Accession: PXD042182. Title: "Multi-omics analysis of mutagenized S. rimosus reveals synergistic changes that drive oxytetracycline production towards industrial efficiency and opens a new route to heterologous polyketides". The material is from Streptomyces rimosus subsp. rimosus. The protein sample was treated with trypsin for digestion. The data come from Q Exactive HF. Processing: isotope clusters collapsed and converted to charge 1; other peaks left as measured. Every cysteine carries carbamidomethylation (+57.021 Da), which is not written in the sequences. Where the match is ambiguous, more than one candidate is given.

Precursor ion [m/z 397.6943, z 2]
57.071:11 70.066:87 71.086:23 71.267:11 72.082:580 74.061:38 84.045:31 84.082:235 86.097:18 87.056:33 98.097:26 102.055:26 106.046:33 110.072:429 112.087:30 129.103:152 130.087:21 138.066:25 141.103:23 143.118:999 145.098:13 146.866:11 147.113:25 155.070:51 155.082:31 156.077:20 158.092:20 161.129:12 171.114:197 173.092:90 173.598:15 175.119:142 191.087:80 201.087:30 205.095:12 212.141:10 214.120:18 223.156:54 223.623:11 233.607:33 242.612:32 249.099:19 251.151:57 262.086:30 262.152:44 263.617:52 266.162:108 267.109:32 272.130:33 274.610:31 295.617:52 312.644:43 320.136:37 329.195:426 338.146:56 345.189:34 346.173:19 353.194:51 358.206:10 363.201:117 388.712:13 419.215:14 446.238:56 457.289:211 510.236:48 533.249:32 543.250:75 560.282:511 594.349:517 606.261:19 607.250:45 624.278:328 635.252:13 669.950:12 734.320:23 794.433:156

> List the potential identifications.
{"AVNM(ox)TSR": "99%"}

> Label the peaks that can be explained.
72.082: immonium V
74.061: immonium T
87.056: immonium N
112.087: immonium R-NH3
143.118: a2+
158.092: y1-NH3+
171.114: b2+
175.119: y1+
262.152: y2+
312.644: y5++
345.189: y3-H2O+
346.173: y3-NH3+
363.201: y3+
446.238: y4-CH4SO+
510.236: y4+
560.282: y5-CH4SO+
606.261: y5-H2O+
607.250: y5-NH3+
624.278: y5+

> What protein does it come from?
DUF3140 domain-containing protein (SRIMR7_38495, A0ABY3ZE10), residues 16 to 22.